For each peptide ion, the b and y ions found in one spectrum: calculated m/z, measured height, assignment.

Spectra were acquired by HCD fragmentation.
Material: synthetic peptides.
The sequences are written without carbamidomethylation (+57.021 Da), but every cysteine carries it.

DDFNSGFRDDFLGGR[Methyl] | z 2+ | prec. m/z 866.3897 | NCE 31
189.1346:5 y1
231.0612:2 b2
246.1561:2 y2
303.1775:4 y3
378.1296:3 b3
416.2616:2 y4
475.2462:1 y8++
492.1725:1 b4
548.7803:1 y9++
563.3300:26 y5
577.2911:2 y10++
620.8071:4 y11++
677.8286:3 y12++
678.3569:11 y6
751.3628:100 y13++
793.3839:5 y7
808.8762:48 y14++
939.3955:5 b8
1054.4225:8 b9
1169.4495:16 b10
1316.5178:2 b11
1429.6019:3 b12
1486.6233:2 b13
1543.6448:4 b14

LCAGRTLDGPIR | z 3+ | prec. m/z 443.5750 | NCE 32
175.1190:16 y1
274.1220:6 b2
385.2558:2 y3
442.2773:75 y4
492.7829:16 y9++
528.3015:94 y10++
557.3042:9 y5
608.3168:100 y11++
659.3293:2 b6
670.3882:4 y6
771.4359:7 y7
1041.5146:2 b10

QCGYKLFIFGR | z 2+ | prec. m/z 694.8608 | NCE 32
175.1190:30 y1
232.1404:15 y2
289.0965:14 b2
346.1180:11 b3
379.2088:38 y3
440.7738:12 y7++
492.2929:35 y4
509.1813:7 b4
550.8162:6 y9++
607.8050:2 b10++
630.8315:34 y10++
637.2762:3 b5
639.3613:92 y5
752.4454:100 y6
880.5403:50 y7
1043.6036:13 y8
1100.6251:63 y9
1214.6027:5 b10
1260.6558:7 y10

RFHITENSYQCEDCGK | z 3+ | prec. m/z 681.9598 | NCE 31
147.1128:31 y1
204.1343:30 y2
221.1215:5 b3++
240.0996:3 y4++
277.6635:8 b4++
304.1768:9 b2
328.1874:30 b5++
364.1649:54 y3
392.7086:29 b6++
441.2357:79 b3
449.7301:50 b7++
479.1919:31 y4
493.2462:58 b8++
554.3198:41 b4
608.2344:32 y5
638.8071:7 b10++
655.3674:12 b5
768.2651:100 y6
784.4100:34 b6
896.3237:37 y7
898.4530:27 b7
985.4850:28 b8
1146.4191:18 y9
1148.5483:14 b9
1389.5045:6 y11
1490.5522:8 y12

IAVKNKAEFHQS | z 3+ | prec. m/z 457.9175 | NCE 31
106.0499:8 y1
185.1284:52 b2
234.1084:27 y2
284.1969:3 b3
371.1674:21 y3
480.7303:10 y8++
518.2358:17 y4
544.7778:57 y9++
569.8220:25 b10++
594.3120:55 y10++
629.8306:100 y11++
647.2784:17 y5
718.3155:31 y6
846.4105:17 y7
960.4534:39 y8
1088.5483:8 y9

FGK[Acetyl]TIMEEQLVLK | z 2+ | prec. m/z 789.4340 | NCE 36
147.1128:22 y1
205.0972:9 b2
260.1969:33 y2
359.2653:21 y3
375.2027:100 b3
472.3493:17 y4
476.2504:15 b4
589.3344:2 b5
600.4079:12 y5
729.4505:15 y6
858.4931:19 y7
989.5336:51 y8
1102.6177:24 y9
1106.5187:2 b9
1203.6653:27 y10